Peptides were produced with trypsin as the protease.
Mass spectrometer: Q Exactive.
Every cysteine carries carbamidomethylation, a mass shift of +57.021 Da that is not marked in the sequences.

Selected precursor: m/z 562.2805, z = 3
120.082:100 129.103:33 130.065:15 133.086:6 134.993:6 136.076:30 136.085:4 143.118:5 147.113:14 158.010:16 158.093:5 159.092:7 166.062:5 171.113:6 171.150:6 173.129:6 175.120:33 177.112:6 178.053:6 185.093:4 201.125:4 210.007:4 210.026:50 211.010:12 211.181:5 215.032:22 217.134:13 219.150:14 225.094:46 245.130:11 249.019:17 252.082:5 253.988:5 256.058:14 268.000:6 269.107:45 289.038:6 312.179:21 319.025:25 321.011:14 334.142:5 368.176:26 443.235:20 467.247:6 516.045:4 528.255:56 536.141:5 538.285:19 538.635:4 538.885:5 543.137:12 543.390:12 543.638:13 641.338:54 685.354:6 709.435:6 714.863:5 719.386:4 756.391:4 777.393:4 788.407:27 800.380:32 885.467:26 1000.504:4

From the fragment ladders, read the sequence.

The neutral mass of the precursor (m/z 562.2805, 3+) is 1683.820 Da.

y series from the C-terminal end, starting value H2O + H+ (19.018):
y1 175.120: +156.102 = R
y2 312.179: +137.059 = H
y4 528.255: +216.076 = a mass that would fit D + T, or E + S
y5 641.338: +113.083 = L/I
y6 788.407: +147.069 = F
y7 885.467: +97.060 = P
y8 1000.504: +115.037 = D
Last y ion to MH+: 684.32 = unidentified residues

b ions read from the N-terminal end; the starting point is a proton (1.007):
b2 269.107: +268.100 = a mass that would fit H + M
b3 368.176: +99.069 = V
b4 467.247: +99.071 = V
b5 538.285: +71.038 = A
b6 685.354: +147.069 = F
b7 800.380: +115.026 = D

What the steps support is {268.100}VVAFDPFL{216.076}HR; they leave the rest open. Read L as L or I.

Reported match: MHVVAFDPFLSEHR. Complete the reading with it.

MH accounts for the 268.100 gap (calc. 268.099).
SE accounts for the 216.076 gap (calc. 216.075).
The whole peptide comes to 1683.819 Da, against 1683.820 measured.

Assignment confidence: firm
Fragment ions:
175.12,y1
312.18,y2
528.26,y4
641.34,y5
788.41,y6
885.47,y7
443.24,y7^2
1000.50,y8
777.39,y13^2
269.11,b2
368.18,b3
467.25,b4
538.29,b5
685.35,b6
800.38,b7
158.09,y1-17
143.12,int VA-28
171.11,int VA
173.13,int LS-28
201.13,int LS
217.13,int PF-28
245.13,int PF
334.14,int AFD
120.08,F immonium